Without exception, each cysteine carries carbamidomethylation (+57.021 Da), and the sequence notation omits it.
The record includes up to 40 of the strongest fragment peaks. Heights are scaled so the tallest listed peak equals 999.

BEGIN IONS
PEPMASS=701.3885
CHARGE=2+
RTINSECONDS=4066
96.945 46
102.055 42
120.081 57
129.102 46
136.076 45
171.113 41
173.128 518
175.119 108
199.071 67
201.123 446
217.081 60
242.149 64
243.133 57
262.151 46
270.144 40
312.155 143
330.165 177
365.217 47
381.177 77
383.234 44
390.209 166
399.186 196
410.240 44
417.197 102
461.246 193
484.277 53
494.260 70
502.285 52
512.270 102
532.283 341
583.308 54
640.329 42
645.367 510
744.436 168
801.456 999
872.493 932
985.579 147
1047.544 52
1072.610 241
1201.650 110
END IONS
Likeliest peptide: SLESLAGVLAAGASR
Estimated confidence: 99%
Not ruled out: none found
Mods: none; Elemental formula: C59H104N18O21; Calculated mass: 1400.7623 Da; Mass error: +0.1 ppm; Bonds covered: 12 of 14; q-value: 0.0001; Observed mass: 1400.762 Da
Fragment annotation:
  102.055 imm E
  173.128 a2+
  175.119 y1+
  199.071 internal ES-H2O
  201.123 b2+
  217.081 internal ES
  242.149 internal LAG
  243.133 internal LE
  262.151 y2+
  312.155 b3-H2O+
  330.165 b3+
  390.209 y4+
  399.186 b4-H2O+
  417.197 b4+
  461.246 y5+
  512.270 b5-H2O+
  532.283 y6+
  583.308 b6-H2O+
  640.329 b7-H2O+
  645.367 y7+
  744.436 y8+
  801.456 y9+
  872.493 y10+
  985.579 y11+
  1072.610 y12+
  1201.650 y13+

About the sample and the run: Biological source: Moorella thermoacetica ATCC 39073. Sample details: strain: ATCC 39073; material: spores; treatment: sporulation at 55 °C; medium: meat liver agar; extract: total spore protein extract. Digested with trypsin. Instrument used: Exactive Plus. Fragmentation used: HCD.